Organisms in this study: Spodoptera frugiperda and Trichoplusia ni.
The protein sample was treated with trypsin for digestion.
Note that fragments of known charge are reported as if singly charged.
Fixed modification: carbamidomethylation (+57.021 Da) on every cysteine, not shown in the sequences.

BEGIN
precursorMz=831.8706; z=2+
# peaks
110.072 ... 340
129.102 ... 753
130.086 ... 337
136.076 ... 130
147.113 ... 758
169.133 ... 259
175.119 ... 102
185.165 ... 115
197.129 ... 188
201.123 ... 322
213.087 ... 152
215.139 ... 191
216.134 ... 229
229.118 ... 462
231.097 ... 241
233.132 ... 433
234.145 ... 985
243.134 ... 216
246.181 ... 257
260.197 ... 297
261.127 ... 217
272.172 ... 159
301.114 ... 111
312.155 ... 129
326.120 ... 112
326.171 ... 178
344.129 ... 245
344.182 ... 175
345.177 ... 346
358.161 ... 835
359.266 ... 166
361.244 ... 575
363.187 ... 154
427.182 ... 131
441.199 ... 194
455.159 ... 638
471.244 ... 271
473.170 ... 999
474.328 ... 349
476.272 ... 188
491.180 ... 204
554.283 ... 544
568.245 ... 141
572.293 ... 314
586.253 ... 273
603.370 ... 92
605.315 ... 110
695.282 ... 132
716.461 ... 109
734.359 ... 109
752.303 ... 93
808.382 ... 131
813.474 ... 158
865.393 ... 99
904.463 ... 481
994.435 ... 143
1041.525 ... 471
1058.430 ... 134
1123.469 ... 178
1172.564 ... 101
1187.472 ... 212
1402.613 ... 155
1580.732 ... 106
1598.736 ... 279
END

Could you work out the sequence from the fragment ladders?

Converting the precursor at m/z 831.8706 (2+) to neutral mass gives 1661.727 Da.

y-ion series, C-terminus onward, starting at 19.018 (water plus a proton):
y1 147.113: +128.095 = K
y2 234.145: +87.032 = S
y3 363.187: +129.042 = E
y4 476.272: +113.085 = L/I
y5 605.315: +129.043 = E
y6 734.359: +129.044 = E
y8 904.463: +170.104 = a gap, perhaps A + V, or G + L/I
y9 1041.525: +137.062 = H
y10 1172.564: +131.039 = M
y12 1402.613: +230.049 = a gap consistent with D + D
Intact peptide (MH+) less the final y ion: 260.12 = a gap, perhaps L/I + M(+15.99), or P + Y

b series read N-terminus first; origin at a proton (1.007):
b2 261.127: +260.120 = a gap, perhaps L/I + M(+15.99), or P + Y
b4 491.180: +230.053 = a gap consistent with D + D
b 1058.430: +567.250 = a stretch that the mass alone does not identify
b 1187.472: +129.042 = E

Reading, N- to C-terminus: [260.120 Da][230.053 Da]MH[170.104 Da]EELESK (unresolved stretches are given as masses). Any L could be I.

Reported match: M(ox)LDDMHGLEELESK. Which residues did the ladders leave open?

The gap of 260.120 is M(ox)L, calculated 260.119.
The gap of 230.053 is DD, calculated 230.054.
The gap of 170.104 is GL, calculated 170.106.
Peptide mass: 1661.728 Da (calculated).

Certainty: confident
Annotation: 473.170 b4-H2O, 234.145 y2, 147.113 y1, 129.102 y1-H2O, 904.463 y8, 1041.525 y9, 233.132 a2, 345.177 y3-H2O, 110.072 imm H, 130.086 y1-NH3, 216.134 y2-H2O, 261.127 b2, 1187.472 b10, 491.180 b4, 197.129 b2-CH4SO, 476.272 y4, 1123.469 b10-CH4SO, 1402.613 y12, 363.187 y3, 994.435 b9-CH4SO, 1058.430 b9, 695.282 b6-CH4SO, 427.182 b4-CH4SO, 312.155 b3-CH4SO, 605.315 y5, 734.359 y6, 1172.564 y10, 865.393 b8-CH4SO, 752.303 b7-CH4SO